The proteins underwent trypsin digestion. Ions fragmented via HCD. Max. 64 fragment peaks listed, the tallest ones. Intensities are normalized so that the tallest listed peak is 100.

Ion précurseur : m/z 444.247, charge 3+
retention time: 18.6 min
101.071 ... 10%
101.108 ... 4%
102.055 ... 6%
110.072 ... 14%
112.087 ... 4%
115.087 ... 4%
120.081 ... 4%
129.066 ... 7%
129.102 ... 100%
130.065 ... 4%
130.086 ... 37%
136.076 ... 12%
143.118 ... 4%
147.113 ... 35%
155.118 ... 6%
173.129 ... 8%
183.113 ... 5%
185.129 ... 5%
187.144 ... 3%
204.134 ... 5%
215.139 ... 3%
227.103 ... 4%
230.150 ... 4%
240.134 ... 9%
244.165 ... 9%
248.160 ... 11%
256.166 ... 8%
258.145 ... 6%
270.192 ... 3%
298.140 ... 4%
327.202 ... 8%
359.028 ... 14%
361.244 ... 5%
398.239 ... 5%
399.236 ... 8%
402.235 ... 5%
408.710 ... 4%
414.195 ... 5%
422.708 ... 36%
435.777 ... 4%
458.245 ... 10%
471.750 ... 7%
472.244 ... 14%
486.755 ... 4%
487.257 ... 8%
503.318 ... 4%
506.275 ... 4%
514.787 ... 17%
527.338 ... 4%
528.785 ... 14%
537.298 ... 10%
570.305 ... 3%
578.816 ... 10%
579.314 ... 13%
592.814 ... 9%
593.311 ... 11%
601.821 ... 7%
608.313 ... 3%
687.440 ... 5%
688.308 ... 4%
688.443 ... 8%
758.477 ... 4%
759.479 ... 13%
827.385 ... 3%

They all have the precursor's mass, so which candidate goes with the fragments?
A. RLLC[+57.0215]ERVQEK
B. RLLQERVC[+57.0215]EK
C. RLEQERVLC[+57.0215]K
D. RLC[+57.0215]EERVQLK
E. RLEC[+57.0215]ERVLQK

It's E: RLEC[+57.0215]ERVLQK.

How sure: secure, 99%
Ions assigned: 147.11 -> y1 +K; 244.17 -> y4++ +VLQ; 270.19 -> b2 +RL; 399.24 -> b3 +E; 688.31 -> b5 +C[+57.0215]E; 422.71 -> b6++ +R; 472.24 -> b7++ +V; 528.79 -> b8++ +L; 592.81 -> b9++ +Q; 129.10 -> y1-H2O; 130.09 -> y1-NH3; 258.15 -> y2-NH3; 578.82 -> y9-H2O++; 827.39 -> b6-NH3; 414.20 -> b6-NH3++; 101.07 -> immonium Q; 101.11 -> immonium K; 102.06 -> immonium E; 112.09 -> immonium R-NH3; 579.31 -> y9-H2O++ M+1; 593.31 -> b9++ M+1
Probable co-eluting peptide: KAALAALTK (2+, m/z 443.79): 248.16 -> y2; 361.24 -> y3; 503.32 -> y5; 687.44 -> y7; 758.48 -> y8